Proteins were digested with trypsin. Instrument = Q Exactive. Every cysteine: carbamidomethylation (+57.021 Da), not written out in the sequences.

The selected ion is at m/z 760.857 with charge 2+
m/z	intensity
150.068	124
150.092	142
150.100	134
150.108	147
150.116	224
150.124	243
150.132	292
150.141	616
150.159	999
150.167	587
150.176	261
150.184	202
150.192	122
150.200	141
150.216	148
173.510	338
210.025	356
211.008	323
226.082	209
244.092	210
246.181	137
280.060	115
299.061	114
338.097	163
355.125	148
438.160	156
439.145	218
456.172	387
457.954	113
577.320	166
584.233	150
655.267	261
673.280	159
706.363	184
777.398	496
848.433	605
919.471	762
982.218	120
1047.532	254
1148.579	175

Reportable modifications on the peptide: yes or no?
No, nothing to report.

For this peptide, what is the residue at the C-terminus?
Lysine, written K.

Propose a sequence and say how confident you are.
#1 ENETQAAAETTEVK (almost certain)

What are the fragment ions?
b2-H2O at 226.082; b2 at 244.092; y2 at 246.181; b3-H2O at 355.125; b4-H2O at 456.172; y5 at 577.320; b5-H2O at 584.233; b6-H2O at 655.267; b6 at 673.280; y6 at 706.363; y7 at 777.398; y8 at 848.433; y9 at 919.471; y10 at 1047.532; y11 at 1148.579

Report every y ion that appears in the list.
y2, y5, y6, y7, y8, y9, y10 and y11.